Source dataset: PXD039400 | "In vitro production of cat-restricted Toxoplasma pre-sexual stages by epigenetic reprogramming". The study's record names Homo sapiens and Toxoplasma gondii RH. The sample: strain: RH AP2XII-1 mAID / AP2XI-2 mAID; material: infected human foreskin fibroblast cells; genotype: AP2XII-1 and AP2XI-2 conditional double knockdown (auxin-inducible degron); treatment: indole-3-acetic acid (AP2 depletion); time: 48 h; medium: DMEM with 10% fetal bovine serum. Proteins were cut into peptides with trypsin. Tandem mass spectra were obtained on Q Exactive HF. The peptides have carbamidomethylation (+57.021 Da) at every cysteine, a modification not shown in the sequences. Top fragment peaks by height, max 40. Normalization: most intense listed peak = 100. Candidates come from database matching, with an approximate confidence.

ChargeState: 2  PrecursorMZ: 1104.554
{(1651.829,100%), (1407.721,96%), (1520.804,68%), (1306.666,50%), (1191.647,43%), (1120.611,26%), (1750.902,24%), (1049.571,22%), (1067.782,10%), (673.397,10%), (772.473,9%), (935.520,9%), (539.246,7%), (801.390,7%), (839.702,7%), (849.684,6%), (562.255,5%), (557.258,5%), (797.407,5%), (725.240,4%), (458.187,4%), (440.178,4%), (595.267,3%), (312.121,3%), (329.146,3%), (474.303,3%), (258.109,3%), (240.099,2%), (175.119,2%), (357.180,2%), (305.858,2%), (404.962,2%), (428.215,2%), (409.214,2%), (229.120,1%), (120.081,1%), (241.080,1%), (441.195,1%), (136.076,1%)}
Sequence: EAEQVMLTDAANYVAQSVIR
Assignment confidence: 99%
Also possible: n/a
PTMs: none
Formula: C94H154N26O33S
Theoretical neutral mass: 2207.0892 Da
Share of listed intensity explained: 90%
Cleavages seen: 13 of 19
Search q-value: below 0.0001
Protein: Family UPF0172 protein (BN1205_002560, A0A125YJ34)
Protein's organism: Toxoplasma gondii
Measured neutral mass: 2207.093 Da
Residues whose order the peaks leave open: E1-Q4, A15-Q16, S17-I19
What each peak is: 1651.829 = y(15) | 1407.721 = y(13) | 1520.804 = y(14) | 1306.666 = y(12) | 1191.647 = y(11) | 1120.611 = y(10) | 1750.902 = y(16) | 1049.571 = y(9) | 673.397 = y(6) | 772.473 = y(7) | 935.520 = y(8) | 539.246 = b(5)-H2O | 801.390 = b(7) | 557.258 = b(5) | 458.187 = b(4) | 440.178 = b(4)-H2O | 312.121 = b(3)-H2O | 329.146 = int. AEQ | 474.303 = y(4) | 258.109 = int. EQ | 240.099 = int. EQ-H2O | 175.119 = y(1) | 428.215 = int. AEQV | 136.076 = imm. Y